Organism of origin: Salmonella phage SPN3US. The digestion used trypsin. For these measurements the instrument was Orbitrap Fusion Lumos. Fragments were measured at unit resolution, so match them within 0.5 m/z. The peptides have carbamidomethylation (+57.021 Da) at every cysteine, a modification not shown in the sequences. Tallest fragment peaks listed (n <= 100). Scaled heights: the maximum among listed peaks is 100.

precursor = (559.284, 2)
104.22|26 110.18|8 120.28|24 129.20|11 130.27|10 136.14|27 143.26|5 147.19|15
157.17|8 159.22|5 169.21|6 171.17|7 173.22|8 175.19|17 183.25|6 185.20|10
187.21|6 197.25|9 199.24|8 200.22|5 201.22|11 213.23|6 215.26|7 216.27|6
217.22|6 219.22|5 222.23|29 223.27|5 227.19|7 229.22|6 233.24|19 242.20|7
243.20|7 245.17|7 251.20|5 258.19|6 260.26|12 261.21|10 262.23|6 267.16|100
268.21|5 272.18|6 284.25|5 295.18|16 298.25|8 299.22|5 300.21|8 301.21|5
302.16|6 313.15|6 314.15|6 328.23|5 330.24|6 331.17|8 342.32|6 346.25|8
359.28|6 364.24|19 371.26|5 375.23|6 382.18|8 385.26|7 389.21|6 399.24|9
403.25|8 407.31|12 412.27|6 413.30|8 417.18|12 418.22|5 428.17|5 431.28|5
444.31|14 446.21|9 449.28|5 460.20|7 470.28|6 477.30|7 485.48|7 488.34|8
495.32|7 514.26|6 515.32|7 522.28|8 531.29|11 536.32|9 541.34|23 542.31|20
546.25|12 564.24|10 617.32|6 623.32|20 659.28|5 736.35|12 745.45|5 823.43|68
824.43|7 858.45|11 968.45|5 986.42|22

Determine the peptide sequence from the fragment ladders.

The neutral mass calculated from the precursor m/z 559.284 and charge 2+ is 1116.553 Da.

The y-ion series, read from the C-terminus, with a start of 19.018 (water plus a proton):
y1 147.19: +128.17 = K/Q
y2 260.26: +113.07 = L/I
y3 407.31: +147.05 = F
y4 522.28: +114.97 = D
y5 623.32: +101.04 = T
y6 736.35: +113.03 = L/I
y7 823.43: +87.08 = S
y8 986.42: +162.99 = Y
Gap from the last y ion to MH+: 131.14 = M

We read the b series from the N-terminus, starting from a proton (1.007):
b2 295.18: +294.17 = possibly F + F, or F + M(+15.99), or M + Y, or M(+15.99) + M(+15.99)
b3 382.18: +87.00 = S
b4 495.32: +113.14 = L/I
b? 858.45: +363.13 = unidentified residues
Whole peptide (MH+, less water) minus the last b ion: 241.10 = possibly K/Q + L/I

With a calculated mass of 1116.553 Da, MYSITDFIK is the matched peptide. The mass differences alone cannot distinguish L from I or K from Q.

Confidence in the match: 99%
Fragment annotation:
267.16,a2
823.43,y7
136.14,imm Y
986.42,y8
623.32,y5
364.24,b3-H2O
295.18,b2
147.19,y1
260.26,y2
407.31,y3
736.35,y6
129.20,y1-H2O
858.45,b7
522.28,y4
382.18,b3
242.20,y2-H2O
477.30,b4-H2O
495.32,b4
824.43,y7 iso1